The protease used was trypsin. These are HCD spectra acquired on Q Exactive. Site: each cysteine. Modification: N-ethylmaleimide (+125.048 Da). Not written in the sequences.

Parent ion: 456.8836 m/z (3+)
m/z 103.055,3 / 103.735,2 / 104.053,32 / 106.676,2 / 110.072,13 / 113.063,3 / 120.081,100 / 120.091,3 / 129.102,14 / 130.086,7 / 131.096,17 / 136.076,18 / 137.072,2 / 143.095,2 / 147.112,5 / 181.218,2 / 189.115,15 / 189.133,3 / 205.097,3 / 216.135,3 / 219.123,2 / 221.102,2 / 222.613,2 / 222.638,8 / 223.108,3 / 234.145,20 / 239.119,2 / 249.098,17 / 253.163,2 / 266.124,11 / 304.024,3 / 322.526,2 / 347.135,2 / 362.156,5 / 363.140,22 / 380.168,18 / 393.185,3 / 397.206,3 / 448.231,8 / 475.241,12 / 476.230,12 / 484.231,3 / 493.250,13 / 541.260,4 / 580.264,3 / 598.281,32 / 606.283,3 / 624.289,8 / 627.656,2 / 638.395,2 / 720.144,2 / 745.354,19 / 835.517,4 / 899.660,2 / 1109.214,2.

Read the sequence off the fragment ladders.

Precursor (3+) at m/z 456.8836: neutral mass 1367.629 Da.

From the C-terminus, the y series, with water plus one proton (19.018) as its origin:
y1 147.112: +128.094 = K
y2 234.145: +87.033 = S
y3 397.206: +163.061 = Y
y5 541.260: +144.054 = possibly G + S
y6 598.281: +57.021 = G
y7 745.354: +147.073 = F
Last y ion to whole peptide (MH+): 623.28 = unidentified residues

The b ladder begins at 1.007 (a proton) and is read from the N-terminus:
b2 266.124: +265.117 = possibly H + Q
b3 380.168: +114.044 = N
b4 493.250: +113.082 = L/I
b5 624.289: +131.039 = M

Putting the steps together: [265.117]NLMFG[144.054]YSK. This is not a full sequence. Each L may be isoleucine.

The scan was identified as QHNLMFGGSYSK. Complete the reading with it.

- QH: calculated 265.117, observed 265.117
- GS: calculated 144.053, observed 144.054
Total: 1367.629 Da calculated, 1367.629 Da from the precursor.

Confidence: secure, 99%
Assigned peaks: 104.05 (Imm-M), 110.07 (Imm-H), 120.08 (Imm-F), 129.10 (y1-18), 130.09 (y1-17), 136.08 (Imm-Y), 147.11 (y1), 205.10 (internal FG), 216.14 (y2-18), 234.15 (y2), 249.10 (b2-17), 266.12 (b2), 362.16 (b3-18), 363.14 (b3-17), 380.17 (b3), 397.21 (y3), 475.24 (b4-18), 493.25 (b4), 541.26 (y5), 580.26 (y6-18), 598.28 (y6), 606.28 (b5-18), 624.29 (b5), 745.35 (y7)